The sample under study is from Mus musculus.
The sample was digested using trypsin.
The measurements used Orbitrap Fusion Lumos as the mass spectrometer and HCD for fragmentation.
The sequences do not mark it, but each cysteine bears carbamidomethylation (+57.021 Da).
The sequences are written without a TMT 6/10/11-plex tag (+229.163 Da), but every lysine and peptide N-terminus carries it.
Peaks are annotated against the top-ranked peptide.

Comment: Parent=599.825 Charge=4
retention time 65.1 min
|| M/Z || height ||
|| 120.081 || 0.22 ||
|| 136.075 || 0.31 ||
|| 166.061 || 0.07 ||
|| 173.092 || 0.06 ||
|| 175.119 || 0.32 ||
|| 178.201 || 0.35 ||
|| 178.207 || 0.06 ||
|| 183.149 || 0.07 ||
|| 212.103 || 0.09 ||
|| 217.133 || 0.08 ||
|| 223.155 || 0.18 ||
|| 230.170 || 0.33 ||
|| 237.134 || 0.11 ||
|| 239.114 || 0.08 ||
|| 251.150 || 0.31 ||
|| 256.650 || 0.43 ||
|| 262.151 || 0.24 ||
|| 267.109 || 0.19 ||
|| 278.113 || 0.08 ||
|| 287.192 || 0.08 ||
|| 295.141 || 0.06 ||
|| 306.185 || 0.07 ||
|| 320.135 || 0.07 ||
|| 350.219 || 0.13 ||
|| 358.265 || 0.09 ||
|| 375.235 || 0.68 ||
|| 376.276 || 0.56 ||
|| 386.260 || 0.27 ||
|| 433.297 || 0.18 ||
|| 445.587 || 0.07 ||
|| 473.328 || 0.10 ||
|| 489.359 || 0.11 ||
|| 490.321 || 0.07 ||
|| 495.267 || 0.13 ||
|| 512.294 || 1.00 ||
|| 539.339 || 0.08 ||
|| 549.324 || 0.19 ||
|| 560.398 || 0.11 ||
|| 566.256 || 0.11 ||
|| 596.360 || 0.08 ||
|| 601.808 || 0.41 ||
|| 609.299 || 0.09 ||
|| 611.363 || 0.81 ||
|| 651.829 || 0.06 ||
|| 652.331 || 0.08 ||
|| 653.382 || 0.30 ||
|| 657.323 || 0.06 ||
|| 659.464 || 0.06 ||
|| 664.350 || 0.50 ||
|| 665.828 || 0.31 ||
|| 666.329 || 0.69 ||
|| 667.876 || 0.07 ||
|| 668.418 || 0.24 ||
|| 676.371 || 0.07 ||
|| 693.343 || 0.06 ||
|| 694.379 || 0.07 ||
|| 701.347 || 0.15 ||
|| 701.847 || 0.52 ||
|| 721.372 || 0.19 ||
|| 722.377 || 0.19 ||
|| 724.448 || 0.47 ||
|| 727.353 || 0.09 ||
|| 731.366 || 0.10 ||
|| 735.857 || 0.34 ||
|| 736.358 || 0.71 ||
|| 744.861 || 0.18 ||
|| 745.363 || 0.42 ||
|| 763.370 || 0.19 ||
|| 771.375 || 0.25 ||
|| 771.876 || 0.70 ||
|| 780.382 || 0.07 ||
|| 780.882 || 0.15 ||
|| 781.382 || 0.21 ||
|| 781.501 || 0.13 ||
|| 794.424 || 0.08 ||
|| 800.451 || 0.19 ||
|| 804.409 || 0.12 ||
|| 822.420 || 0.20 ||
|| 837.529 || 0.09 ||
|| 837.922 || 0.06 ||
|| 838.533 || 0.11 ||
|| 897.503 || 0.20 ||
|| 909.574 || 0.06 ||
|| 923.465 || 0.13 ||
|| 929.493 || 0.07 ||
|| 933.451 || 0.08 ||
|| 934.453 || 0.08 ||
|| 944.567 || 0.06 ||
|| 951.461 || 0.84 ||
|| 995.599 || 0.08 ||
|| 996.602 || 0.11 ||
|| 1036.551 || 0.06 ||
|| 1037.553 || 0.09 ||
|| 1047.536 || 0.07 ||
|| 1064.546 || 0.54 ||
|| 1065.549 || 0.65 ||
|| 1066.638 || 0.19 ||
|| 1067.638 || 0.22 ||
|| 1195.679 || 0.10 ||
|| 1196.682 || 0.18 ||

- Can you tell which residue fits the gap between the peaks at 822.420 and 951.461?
  Spacing 129.041 -> glutamate (E), residue mass 129.043.

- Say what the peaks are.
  {"immonium Y": 136.08, "y1": 175.12, "int IH-CO": 223.16, "cleaved tag": 230.17, "int VH": 237.13, "int HE-CO": 239.11, "int IH": 251.15, "y4^2+": 256.65, "y2": 262.15, "int HE": 267.11, "b1": 287.19, "y5^2+": 306.19, "int LVH": 350.22, "a2": 358.27, "y3": 375.24, "b2": 386.26, "y4-NH3": 495.27, "y4": 512.29, "b3": 549.32, "y5": 611.36, "b4": 664.35, "b10^2+": 665.83, "b11^2+": 701.35, "b5": 721.37, "y6": 724.45, "b12-H2O^2+": 735.86, "b12^2+": 744.86, "b13-H2O^2+": 771.38, "b13^2+": 780.38, "a6": 794.42, "b6-H2O": 804.41, "b6": 822.42, "y7": 837.53, "a7": 923.47, "b7-H2O": 933.45, "b7-H2O M+1": 934.45, "b7": 951.46, "y9": 995.60, "a8": 1036.55, "b8": 1064.55, "b8 M+1": 1065.55, "y10": 1066.64, "y10 M+1": 1067.64, "y11": 1195.68}

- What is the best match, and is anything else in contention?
  GVYDGTEIHEASAILVHLSR (confidence 99%)